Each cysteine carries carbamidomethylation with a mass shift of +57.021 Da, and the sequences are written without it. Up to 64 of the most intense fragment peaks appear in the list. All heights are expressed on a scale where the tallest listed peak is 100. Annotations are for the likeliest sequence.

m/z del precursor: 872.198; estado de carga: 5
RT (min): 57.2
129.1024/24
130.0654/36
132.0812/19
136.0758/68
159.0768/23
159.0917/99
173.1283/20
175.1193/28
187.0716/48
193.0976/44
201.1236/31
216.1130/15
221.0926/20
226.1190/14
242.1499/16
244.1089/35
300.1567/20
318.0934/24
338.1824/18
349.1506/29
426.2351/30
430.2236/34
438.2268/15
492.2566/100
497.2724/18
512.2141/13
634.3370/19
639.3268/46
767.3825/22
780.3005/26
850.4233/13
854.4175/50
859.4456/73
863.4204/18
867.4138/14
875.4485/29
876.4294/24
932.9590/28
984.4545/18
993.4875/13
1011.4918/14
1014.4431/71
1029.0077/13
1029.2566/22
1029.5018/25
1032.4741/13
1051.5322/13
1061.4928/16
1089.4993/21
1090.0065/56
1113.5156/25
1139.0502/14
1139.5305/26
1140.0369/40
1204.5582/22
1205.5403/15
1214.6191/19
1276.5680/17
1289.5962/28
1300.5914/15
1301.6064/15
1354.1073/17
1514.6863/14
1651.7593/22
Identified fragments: 175.1193 [y1]; 338.1824 [y2]; 492.2566 [y4]; 639.3268 [y5]; 767.3825 [y6]; 854.4175 [y7]; 1014.4431 [y8]; 1113.5156 [y9]; 1514.6863 [y13]; 1651.7593 [y14]; 1061.4928 [y18++]; 1090.0065 [y19++]; 1139.5305 [y20++]; 1289.5962 [y23++]; 1354.1073 [y24++]; 187.0716 [b2]; 300.1567 [b3]; 780.3005 [b7]; 1205.5403 [b11]; 1276.5680 [b12]; 159.0768 [a2]; 173.1283 [LS-CO internal]; 193.0976 [GY-CO internal]; 201.1236 [LS internal]; 216.1130 [GW-CO internal]; 221.0926 [GY internal]; 242.1499 [LQ internal]; 244.1089 [GW internal]; 318.0934 [SDD internal]; 426.2351 [PSLQ internal]; 497.2724 [PSLQA internal]; 136.0758 [Y immonium]; 159.0917 [W immonium]; 1140.0369 [y20++ iso1]
Top candidate: GELSDDYPSLQAMGWEGNEVGSFHVHSGAWVCSQFPGYR
Confidence: confident, 99%
Calculated mass: 4355.9065 Da; Cleavages seen: 20 of 38; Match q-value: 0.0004; From protein: Beta-crystallin A4 (CRYBA4, P53673); Position in protein: 120-158; Observed mass: 4355.954 Da

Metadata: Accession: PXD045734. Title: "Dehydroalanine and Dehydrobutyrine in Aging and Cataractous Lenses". Sample organism: Homo sapiens. Digestion protease: trypsin. How were the spectra acquired? On Q Exactive, using HCD.